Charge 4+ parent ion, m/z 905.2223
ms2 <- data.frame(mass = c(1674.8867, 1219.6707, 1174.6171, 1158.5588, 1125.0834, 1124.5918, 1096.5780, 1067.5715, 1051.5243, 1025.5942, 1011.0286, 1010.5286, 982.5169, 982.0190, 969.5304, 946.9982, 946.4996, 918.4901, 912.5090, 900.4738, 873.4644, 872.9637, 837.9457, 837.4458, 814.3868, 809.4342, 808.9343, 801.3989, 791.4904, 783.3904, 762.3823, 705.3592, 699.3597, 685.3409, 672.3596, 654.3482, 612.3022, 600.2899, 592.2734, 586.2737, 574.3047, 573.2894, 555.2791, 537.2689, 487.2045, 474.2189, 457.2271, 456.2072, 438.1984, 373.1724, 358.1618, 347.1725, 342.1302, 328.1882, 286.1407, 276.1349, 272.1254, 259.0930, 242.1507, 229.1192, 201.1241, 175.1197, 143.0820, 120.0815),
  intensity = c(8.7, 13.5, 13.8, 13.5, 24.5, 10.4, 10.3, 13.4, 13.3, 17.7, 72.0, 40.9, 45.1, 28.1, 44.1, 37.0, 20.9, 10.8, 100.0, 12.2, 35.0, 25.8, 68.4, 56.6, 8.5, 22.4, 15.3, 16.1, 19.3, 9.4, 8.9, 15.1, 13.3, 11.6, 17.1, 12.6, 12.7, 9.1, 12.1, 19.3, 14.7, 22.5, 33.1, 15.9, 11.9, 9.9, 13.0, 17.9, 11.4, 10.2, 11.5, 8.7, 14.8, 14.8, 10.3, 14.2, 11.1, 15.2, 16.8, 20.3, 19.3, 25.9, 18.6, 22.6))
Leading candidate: AAETTVVEVEEIVDIGAFAPEDIH[Carbamidomethyl]IPQIYVHR
Confidence: 85%
PTMs: carbamidomethylation on H24
Formula: C163H253N41O52
Precursor error: +5.2 ppm
Intensity explained: 74%
Backbone bonds with an ion: 19 of 31
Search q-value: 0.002
From protein: Succinyl-CoA:3-ketoacid coenzyme A transferase 1, mitochondrial (OXCT1, P55809)
Protein positions: 237-268
Organism: Homo sapiens
Measured neutral mass: 3616.860 Da
Peak labels:
175.1197,y_1
912.5090,y_7
1025.5942,y_8
1219.6707,y_9
837.4458,y_13^2
872.9637,y_14^2
946.4996,y_15^2
982.0190,y_16^2
1010.5286,y_17^2
1124.5918,y_19^2
143.0820,b_2
272.1254,b_3
373.1724,b_4
474.2189,b_5
573.2894,b_6
672.3596,b_7
801.3989,b_8
900.4738,b_9
1158.5588,b_11
456.2072,b_5-H2O
555.2791,b_6-H2O
654.3482,b_7-H2O
783.3904,b_8-H2O
201.1241,TV internal
229.1192,VE internal
242.1507,QI internal
259.0930,EE internal
276.1349,GAF internal
286.1407,DIG internal
328.1882,VVE internal
342.1302,PED internal
347.1725,GAFA internal
358.1618,EVE internal
487.2045,EVEE internal
762.3823,PEDIH[Carbamidomethyl]I internal
120.0815,Imm-F
837.9457,y_13^2 iso1
873.4644,y_14^2 iso1
946.9982,y_15^2 iso1
982.5169,y_16^2 iso1
1011.0286,y_17^2 iso1

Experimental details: The sample is from Homo sapiens. Sample details: strain: Huh7; material: cells; extract: Flag immunoprecipitate, in-gel trypsin digest. Protease: trypsin. How were the spectra acquired? On Q Exactive HF-X, using HCD.